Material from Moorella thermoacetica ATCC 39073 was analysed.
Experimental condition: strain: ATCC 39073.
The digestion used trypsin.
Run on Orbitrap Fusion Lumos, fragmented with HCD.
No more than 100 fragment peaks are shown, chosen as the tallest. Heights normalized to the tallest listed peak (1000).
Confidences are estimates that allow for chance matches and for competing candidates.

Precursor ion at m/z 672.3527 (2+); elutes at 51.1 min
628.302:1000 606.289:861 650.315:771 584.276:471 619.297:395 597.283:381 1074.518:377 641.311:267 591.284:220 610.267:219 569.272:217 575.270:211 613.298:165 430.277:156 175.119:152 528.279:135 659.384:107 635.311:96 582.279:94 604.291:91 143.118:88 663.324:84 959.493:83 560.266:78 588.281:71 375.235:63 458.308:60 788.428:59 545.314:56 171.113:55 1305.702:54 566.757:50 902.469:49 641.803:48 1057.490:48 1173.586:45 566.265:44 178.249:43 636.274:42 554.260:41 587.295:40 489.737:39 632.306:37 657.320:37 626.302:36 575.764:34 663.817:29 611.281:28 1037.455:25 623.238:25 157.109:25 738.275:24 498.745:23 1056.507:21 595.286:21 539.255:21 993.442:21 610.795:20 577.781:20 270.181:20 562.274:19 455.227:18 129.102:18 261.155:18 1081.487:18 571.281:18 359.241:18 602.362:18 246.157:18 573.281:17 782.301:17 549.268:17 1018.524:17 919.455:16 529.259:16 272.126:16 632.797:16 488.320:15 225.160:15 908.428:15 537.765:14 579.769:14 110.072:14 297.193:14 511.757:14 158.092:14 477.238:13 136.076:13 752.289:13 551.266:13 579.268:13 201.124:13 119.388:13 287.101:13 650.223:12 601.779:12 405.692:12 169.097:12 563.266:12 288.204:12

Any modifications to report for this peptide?
The answer is yes: deamidation on N4.

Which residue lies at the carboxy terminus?
Arginine, written R.

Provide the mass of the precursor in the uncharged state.
The value is 1342.691 Da, the product of (m/z − 1.00728) and 2.

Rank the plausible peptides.
- GLVN[+0.9840]GNEGNISIR (confidence 99%)

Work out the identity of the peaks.
y(10)	1074.52
y(1)	175.12
y(6)	659.38
a(2)	143.12
y(9)	959.49
y(3)	375.24
y(7)	788.43
b(2)	171.11
y(8)	902.47
y(10)-NH3	1057.49
y(11)	1173.59
y(11)++	587.30
y(1)-H2O	157.11
b(3)	270.18
y(5)	602.36
y(4)	488.32
y(10)++	537.77
y(1)-NH3	158.09
y(2)	288.20

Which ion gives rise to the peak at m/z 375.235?
At m/z 375.235: y(3), corresponding to the last 3 residues (SIR), charge 1+.

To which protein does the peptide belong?
Class II aldolase/adducin-like protein (Moth_0704, Q2RKL7), residues 20 to 32 (not unique: other genes encoding it, 1).

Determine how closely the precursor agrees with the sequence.
theoretical_mz=672.3493; error=+5.0 ppm.